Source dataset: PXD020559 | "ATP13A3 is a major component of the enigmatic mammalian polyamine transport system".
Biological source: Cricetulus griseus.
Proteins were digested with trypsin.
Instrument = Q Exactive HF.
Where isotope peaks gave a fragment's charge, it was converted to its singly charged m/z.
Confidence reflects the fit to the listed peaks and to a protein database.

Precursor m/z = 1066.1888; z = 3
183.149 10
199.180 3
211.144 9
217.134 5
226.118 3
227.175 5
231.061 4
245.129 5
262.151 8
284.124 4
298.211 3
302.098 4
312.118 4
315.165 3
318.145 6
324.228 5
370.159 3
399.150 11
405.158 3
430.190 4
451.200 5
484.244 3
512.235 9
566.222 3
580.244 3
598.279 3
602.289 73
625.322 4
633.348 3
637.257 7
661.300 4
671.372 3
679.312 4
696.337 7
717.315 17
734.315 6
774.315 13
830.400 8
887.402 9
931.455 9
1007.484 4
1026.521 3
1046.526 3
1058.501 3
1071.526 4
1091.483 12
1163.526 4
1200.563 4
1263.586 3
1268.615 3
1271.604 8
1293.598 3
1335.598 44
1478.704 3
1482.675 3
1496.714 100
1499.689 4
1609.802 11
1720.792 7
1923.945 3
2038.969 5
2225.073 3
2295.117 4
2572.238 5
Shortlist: {"DDAPIIFEASVDSVQIPQAEALLHADC(cam)SGK": "firm"}
Modifications: carbamidomethylation on C27
Matched intensity: 43%
Observed mass: 3195.545 Da
Assigned peaks: 231.061 [b2], 284.124 [DAP internal], 298.211 [ALL internal], 302.098 [b3], 315.165 [SVQ internal], 324.228 [PII internal], 399.150 [b4], 430.190 [DSVQ internal], 451.200 [y4], 512.235 [b5], 566.222 [y5], 625.322 [b6], 637.257 [y6], 671.372 [PIIFEA internal], 774.315 [y7], 887.402 [y8], 1071.526 [y10], 1200.563 [y11], 1271.604 [y12], 1478.704 [y14-H2O], 1496.714 [y14], 1609.802 [y15], 1923.945 [y18], 2038.969 [y19], 2225.073 [y21], 2572.238 [y24]